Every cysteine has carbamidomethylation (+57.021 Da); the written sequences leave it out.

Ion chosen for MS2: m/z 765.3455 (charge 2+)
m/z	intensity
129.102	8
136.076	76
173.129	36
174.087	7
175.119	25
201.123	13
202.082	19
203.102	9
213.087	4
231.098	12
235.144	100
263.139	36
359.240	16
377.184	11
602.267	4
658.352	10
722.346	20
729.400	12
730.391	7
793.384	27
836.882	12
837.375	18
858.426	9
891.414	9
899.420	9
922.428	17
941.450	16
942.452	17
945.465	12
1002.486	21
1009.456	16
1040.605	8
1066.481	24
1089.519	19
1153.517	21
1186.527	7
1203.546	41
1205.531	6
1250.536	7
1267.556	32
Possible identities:
#1 YVNSGSEATM[Oxidation]DAIR	very high, 99%
Molecular formula: C62H100N18O25S
Calculated monoisotopic mass: 1528.6828 Da
Cleavages seen: 9 of 13
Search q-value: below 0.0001
Protein's organism: Frankia alni
Stretches of unproven order: Y1-V2, T9-D11, A12-I13
Assignments: 136.076 (Imm-Y); 174.087 (int NS-CO); 175.119 (y1); 202.082 (int NS); 235.144 (a2); 263.139 (b2); 359.240 (y3); 377.184 (b3); 658.352 (y6-CH4SO); 722.346 (y6); 793.384 (y7); 858.426 (y8-CH4SO); 922.428 (y8); 945.465 (y9-CH4SO); 1002.486 (y10-CH4SO); 1009.456 (y9); 1066.481 (y10); 1089.519 (y11-CH4SO); 1153.517 (y11); 1250.536 (y12-NH3); 1267.556 (y12)

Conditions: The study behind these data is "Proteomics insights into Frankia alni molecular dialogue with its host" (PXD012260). The sample comes from Frankia alni ACN14a. The sample: strain: ACN14a. Protease for the digest: trypsin. Instrument for these spectra: Q Exactive.